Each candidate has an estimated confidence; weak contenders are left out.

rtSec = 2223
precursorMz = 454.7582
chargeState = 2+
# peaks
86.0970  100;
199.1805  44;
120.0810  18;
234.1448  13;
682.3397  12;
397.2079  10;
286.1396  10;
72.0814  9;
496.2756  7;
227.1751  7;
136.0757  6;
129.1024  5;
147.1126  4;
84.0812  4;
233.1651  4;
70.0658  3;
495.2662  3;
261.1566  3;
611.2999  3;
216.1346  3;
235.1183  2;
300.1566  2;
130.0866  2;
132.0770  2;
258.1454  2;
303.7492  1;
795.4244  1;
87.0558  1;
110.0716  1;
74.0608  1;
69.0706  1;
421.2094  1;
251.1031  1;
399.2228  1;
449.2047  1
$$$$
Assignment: LIADVYSK [near certain]
Formula: C42H69N9O13; Calculated mass: 907.5015 Da; Bond coverage: 7 of 7; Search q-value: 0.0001; Source protein: Glutamine synthetase (FTRO_0021440, A0A3F3GY18); Protein positions: 96-103; Order not shown by the fragments: none
Annotation: 86.0970 (L/I immonium), 199.1805 (a2), 234.1448 (y2), 682.3397 (y6), 397.2079 (y3), 286.1396 (internal-ADV), 72.0814 (V immonium), 496.2756 (y4), 227.1751 (b2), 136.0757 (Y immonium), 129.1024 (y1-18), 147.1126 (y1), 84.0812 (K-17 immonium), 611.2999 (y5), 216.1346 (y2-18), 300.1566 (internal-IAD), 130.0866 (y1-17), 795.4244 (y7), 251.1031 (internal-YS), 399.2228 (internal-IADV), 449.2047 (internal-ADVY)

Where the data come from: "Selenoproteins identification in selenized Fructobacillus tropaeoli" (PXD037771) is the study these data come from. Sampled organism(s): Fructobacillus tropaeoli. Cell-free extract separated by SEC (Superdex 200) with ICP-MS detection of Se; main peak collected, reduced (DTT), alkylated (iodoacetamide), trypsin digested on filter; nanoLC C18 90 min gradient, Q Exactive HF MS/MS. The protease here was trypsin. Tandem mass spectra were obtained on Q Exactive HF by means of HCD fragmentation.